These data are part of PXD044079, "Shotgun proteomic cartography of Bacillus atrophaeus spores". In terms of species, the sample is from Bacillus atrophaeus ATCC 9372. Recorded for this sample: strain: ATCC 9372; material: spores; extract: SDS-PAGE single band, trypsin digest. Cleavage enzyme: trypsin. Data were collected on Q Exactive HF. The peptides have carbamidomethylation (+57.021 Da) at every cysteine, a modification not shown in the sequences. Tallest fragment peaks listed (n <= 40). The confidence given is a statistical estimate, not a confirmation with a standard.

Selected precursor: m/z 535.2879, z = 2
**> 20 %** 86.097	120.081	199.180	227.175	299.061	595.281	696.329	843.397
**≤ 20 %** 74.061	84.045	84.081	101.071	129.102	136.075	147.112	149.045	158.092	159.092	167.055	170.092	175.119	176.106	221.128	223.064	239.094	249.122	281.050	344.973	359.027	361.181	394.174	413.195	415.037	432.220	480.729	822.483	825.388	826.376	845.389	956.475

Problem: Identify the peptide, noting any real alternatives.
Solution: LIFTYAGER - very high

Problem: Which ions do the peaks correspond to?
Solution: 175.119: y1 | 361.181: y3 | 432.220: y4 | 595.281: y5 | 696.329: y6 | 843.397: y7 | 956.475: y8 | 227.175: b2 | 158.092: y1-NH3 | 825.388: y7-H2O | 826.376: y7-NH3 | 413.195: y7-H2O²⁺ | 199.180: a2 | 221.128: internal FT-CO | 249.122: internal FT | 74.061: imm T | 84.045: imm E-H2O | 86.097: imm L/I | 120.081: imm F | 136.075: imm Y

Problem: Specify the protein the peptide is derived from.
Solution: Enoyl-[acyl-carrier-protein] reductase [NADH] (BATR1942_03505, A0ABN3Z797), residues 36 to 44.

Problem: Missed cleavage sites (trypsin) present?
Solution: No missed sites.

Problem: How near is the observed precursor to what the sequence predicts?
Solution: +0.8 ppm, based on a calculated m/z of 535.2875.

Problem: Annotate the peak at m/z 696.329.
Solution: m/z 696.329 corresponds to y6, i.e. the last 6 residues (TYAGER), charge 1+.